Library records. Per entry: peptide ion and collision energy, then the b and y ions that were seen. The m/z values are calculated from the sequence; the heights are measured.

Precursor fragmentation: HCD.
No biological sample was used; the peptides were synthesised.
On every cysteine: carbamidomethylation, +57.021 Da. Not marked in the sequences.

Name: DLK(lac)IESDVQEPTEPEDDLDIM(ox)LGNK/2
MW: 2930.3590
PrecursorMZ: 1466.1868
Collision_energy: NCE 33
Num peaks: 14
229.118 6 b(2)
318.177 9 y(3)
429.234 100 b(3)
431.261 6 y(4)
542.318 21 b(4)
578.297 11 y(5)
671.361 7 b(5)
691.381 18 y(6)
873.420 7 b(7)
919.492 6 y(8)
1034.519 7 y(9)
1149.546 5 y(10)
1375.641 19 y(12)
1702.784 12 y(15)

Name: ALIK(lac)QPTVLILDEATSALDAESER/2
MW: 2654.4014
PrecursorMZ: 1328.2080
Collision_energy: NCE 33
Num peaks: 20
175.119 31 y(1)
185.128 35 b(2)
298.213 38 b(3)
391.194 41 y(3)
498.329 57 b(4)
520.236 11 y(4)
591.273 100 y(5)
626.387 31 b(5)
706.300 26 y(6)
819.384 19 y(7)
890.421 21 y(8)
977.453 34 y(9)
1078.501 41 y(10)
1149.538 47 y(11)
1278.581 70 y(12)
1393.608 62 y(13)
1506.692 80 y(14)
1619.776 57 y(15)
1732.860 70 y(16)
1831.928 13 y(17)

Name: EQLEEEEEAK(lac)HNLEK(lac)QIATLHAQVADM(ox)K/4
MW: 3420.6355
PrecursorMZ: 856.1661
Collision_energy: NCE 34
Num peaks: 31
147.113 28 y(1)
258.108 96 b(2)
294.148 100 y(2)
371.193 21 b(3)
409.175 15 y(3)
458.221 37 y(8)++
480.212 18 y(4)
565.287 42 y(10)++
579.281 13 y(5)
600.806 12 y(11)++
657.348 12 y(12)++
707.339 10 y(6)
721.377 15 y(13)++
741.354 16 b(17)+++
778.376 50 y(7)
779.074 7 y(19)+++
802.753 10 y(20)+++
821.435 12 y(14)++
836.410 10 b(20)+++
845.767 8 y(21)+++
915.435 54 y(8)
931.796 13 y(23)+++
999.520 11 y(17)++
1017.824 12 y(25)+++
1028.519 28 y(9)
1055.519 11 y(26)+++
1068.049 21 y(18)++
1129.567 37 y(10)
1200.604 43 y(11)
1203.626 9 y(20)++
1322.641 9 b(21)++

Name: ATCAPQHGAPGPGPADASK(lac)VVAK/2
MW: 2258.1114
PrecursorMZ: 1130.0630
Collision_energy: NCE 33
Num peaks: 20
147.113 17 y(1)
218.150 30 y(2)
317.218 33 y(3)
416.287 19 y(4)
703.435 7 y(6)
774.472 20 y(7)
778.849 10 b(17)++
815.931 7 y(17)++
823.352 22 b(8)
889.499 9 y(8)
928.487 13 y(19)++
964.005 4 y(20)++
1048.463 4 b(11)
1057.589 5 y(10)
1211.663 22 y(12)
1268.684 10 y(13)
1365.737 100 y(14)
1436.774 9 y(15)
1493.796 26 y(16)
1630.855 9 y(17)

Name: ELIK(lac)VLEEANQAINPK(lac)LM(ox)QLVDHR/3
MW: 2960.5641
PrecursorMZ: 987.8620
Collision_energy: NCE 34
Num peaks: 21
175.119 43 y(1)
243.134 46 b(2)
312.178 100 y(2)
356.218 9 b(3)
427.205 17 y(3)
526.273 9 y(4)
556.334 17 b(4)
639.357 9 y(5)
655.403 8 b(5)
662.856 11 y(10)++
719.877 9 y(11)++
767.416 13 y(6)
819.441 30 b(14)++
914.451 21 y(7)
968.507 13 y(16)++
1027.535 9 y(8)
1154.092 8 y(19)++
1324.704 51 y(10)
1325.704 35 b(22)++
1438.747 29 y(11)
1551.831 10 y(12)

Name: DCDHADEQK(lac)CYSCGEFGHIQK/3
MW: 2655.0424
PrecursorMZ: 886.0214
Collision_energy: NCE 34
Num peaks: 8
147.113 32 y(1)
275.171 24 y(2)
388.255 39 y(3)
525.314 39 y(4)
582.336 60 y(5)
729.404 61 y(6)
858.447 16 y(7)
915.468 100 y(8)

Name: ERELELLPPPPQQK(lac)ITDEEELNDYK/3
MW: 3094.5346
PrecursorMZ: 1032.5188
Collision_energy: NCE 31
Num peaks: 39
147.113 12 y(1)
310.176 14 y(2)
425.203 6 y(3)
442.248 14 b(7)++
490.774 9 b(8)++
520.233 2 y(8)++
539.301 12 b(9)++
587.827 2 b(10)++
628.270 2 y(10)++
652.330 4 y(5)
657.320 13 b(5)
684.812 3 y(11)++
700.383 1 b(12)++
764.412 1 b(13)++
770.404 14 b(6)
848.899 3 y(13)++
864.470 15 b(14)++
883.488 100 b(7)
910.415 3 y(7)
921.012 3 b(15)++
961.455 4 y(15)++
980.541 20 b(8)
1009.981 10 y(16)++
1039.458 7 y(8)
1058.508 19 y(17)++
1077.594 9 b(9)
1093.571 1 b(18)++
1107.034 55 y(18)++
1154.485 2 y(9)
1158.092 1 b(19)++
1163.576 1 y(19)++
1255.532 21 y(10)
1336.177 1 b(22)++
1368.617 7 y(11)
1399.758 1 b(12)
1527.817 1 b(13)
1568.733 2 y(12)
1696.791 2 y(13)
1921.903 3 y(15)

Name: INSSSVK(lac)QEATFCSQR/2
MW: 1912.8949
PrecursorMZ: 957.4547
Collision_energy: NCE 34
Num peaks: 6
175.119 100 y(1)
228.134 77 b(2)
303.178 20 y(2)
315.166 45 b(3)
390.210 70 y(3)
499.722 21 y(8)++